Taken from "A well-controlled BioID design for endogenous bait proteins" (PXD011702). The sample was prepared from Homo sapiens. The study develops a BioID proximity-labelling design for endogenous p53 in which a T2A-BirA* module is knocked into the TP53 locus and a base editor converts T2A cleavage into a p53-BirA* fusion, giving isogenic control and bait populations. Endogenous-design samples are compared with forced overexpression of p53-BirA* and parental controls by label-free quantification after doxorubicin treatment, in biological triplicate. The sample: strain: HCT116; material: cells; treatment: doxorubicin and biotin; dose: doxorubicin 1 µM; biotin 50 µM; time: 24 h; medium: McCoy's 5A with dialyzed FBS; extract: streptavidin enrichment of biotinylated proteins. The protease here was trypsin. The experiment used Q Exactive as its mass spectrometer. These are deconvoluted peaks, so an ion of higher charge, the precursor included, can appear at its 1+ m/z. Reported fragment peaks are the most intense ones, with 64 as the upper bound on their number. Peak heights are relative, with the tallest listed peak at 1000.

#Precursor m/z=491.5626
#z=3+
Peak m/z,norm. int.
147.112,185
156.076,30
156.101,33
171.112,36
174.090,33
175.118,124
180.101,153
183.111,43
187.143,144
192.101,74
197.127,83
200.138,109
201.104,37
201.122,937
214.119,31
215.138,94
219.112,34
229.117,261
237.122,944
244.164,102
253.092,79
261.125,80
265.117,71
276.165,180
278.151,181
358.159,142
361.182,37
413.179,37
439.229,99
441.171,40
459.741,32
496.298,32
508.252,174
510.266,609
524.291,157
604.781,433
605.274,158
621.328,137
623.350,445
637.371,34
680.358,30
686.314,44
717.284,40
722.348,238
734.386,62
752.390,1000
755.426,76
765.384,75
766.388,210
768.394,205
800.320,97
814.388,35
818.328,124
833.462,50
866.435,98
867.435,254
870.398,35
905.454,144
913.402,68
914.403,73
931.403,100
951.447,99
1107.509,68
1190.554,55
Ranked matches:
1. TYTSDHFETIMK 0.99
Elemental formula: C65H97N15O22S
Error: +0.4 ppm
Bond coverage: 8 of 11
Peptide ends: one end was not made by the enzyme
Stretches of unproven order: S4-D5, E8-I10
Ion assignments: 147.11: y(1) +K, 278.15: y(2) +M, 621.33: y(5) +ETI, 768.39: y(6) +F, 905.45: y(7) +H, 1107.51: y(9) +SD, 604.78: y(10)++ +T, 686.31: y(11)++ +Y, 265.12: b(2) +TY, 261.13: y(2)-NH3, 1190.55: y(10)-H2O, 237.12: a(2), 441.17: internal TSDH